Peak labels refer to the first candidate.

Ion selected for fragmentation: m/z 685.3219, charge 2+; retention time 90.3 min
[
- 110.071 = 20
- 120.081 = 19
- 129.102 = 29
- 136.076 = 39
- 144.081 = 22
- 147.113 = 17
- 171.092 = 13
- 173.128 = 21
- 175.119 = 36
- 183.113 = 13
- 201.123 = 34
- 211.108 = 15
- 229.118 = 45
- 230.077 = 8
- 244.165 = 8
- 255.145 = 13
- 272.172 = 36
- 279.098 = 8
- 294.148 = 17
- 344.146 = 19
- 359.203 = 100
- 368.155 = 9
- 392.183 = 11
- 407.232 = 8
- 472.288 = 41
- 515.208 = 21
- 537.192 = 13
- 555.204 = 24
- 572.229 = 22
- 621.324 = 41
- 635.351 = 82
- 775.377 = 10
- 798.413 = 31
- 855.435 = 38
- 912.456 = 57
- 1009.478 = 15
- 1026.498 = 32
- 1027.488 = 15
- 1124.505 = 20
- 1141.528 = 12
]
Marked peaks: 136.076 = Y immonium | 175.119 = y1 | 201.123 = a2 | 211.108 = b2-H2O | 229.118 = b2 | 230.077 = internal DN | 255.145 = y2-NH3 | 272.172 = y2 | 344.146 = b3 | 359.203 = y3 | 472.288 = y4 | 515.208 = b5 | 555.204 = b6-NH3 | 572.229 = b6 | 635.351 = y5 | 798.413 = y6 | 855.435 = y7 | 912.456 = y8 | 1009.478 = y9-NH3 | 1026.498 = y9 | 1124.505 = y10-NH3 | 1141.528 = y10
Proposed peptides:
1. [Formyl]-SLDNGGYYISPR: very likely
Modifications: formylation on the N-terminus; Molecular formula: C60H88N16O21; Monoisotopic mass: 1368.6310 Da; Bonds covered: 10 of 11; Order taken from the database: S1-L2

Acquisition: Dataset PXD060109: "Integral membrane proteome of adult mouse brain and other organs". Organism: Mus musculus. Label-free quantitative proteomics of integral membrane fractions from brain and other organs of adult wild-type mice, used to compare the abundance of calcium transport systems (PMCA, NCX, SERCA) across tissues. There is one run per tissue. Conditions of this sample: genotype: wild type; material: spleen; extract: integral membrane fraction (carbonate-extracted); time: adult. Protease for the digest: trypsin.